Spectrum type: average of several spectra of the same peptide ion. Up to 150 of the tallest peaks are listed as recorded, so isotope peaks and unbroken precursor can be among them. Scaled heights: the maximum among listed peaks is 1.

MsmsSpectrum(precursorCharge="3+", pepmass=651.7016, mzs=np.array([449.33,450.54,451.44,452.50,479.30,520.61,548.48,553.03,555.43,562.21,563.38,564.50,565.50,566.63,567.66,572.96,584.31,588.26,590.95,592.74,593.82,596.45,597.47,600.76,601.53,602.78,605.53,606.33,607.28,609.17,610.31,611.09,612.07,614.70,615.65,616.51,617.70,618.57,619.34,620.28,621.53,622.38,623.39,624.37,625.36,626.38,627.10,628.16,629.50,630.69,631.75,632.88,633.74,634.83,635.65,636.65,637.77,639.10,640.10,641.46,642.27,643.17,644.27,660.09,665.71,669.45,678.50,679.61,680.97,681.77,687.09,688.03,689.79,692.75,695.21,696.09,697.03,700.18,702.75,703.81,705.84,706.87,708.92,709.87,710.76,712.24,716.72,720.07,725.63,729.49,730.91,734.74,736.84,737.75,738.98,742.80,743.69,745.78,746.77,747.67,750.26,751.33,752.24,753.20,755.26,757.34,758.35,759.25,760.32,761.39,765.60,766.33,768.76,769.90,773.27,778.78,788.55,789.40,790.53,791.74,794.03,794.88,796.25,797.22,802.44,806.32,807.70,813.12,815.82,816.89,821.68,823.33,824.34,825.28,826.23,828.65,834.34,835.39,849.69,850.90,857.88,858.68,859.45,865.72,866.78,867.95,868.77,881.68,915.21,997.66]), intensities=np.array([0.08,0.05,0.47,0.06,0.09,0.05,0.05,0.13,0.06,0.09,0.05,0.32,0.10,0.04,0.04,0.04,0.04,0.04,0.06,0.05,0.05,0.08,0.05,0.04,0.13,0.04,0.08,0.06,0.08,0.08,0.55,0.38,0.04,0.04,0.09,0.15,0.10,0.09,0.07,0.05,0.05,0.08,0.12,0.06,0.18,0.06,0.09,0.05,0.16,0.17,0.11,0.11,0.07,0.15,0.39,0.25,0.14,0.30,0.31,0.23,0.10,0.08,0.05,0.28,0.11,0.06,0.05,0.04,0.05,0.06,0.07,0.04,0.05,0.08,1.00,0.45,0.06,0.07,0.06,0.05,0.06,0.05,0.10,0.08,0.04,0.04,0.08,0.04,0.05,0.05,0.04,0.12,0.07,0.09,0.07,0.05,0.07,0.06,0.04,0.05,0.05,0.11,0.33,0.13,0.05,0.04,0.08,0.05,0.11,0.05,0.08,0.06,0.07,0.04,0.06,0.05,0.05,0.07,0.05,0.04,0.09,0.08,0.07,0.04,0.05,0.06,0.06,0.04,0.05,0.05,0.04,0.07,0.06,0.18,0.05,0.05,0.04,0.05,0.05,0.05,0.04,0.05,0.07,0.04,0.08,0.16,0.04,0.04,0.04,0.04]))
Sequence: (itraq8)-IHSGEEFDVALK(itraq8) [confident]
Modifications: an iTRAQ 8-plex tag on the N-terminus and an iTRAQ 8-plex tag on K12
Molecular formula: C74[13C]14H141N21[15N]2O26
Monoisotopic mass: 1952.0829 Da
Share of listed intensity explained: 20%
Backbone bonds with an ion: 6 of 11
Organism: Arabidopsis thaliana
Order not fixed by the main ion series: I1-E6
Peak labels:
451.44,y1
452.50,y1 isotope
479.30,b6++
553.03,b7++
564.50,y2
565.50,y2 isotope
610.31,b8++
635.65,y3
660.09,b9++
734.74,y4
752.24,b11++
849.69,y5

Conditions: The material is from Arabidopsis thaliana. Acquired with CID fragmentation. MS2 resolution: low (0.5 m/z tolerance).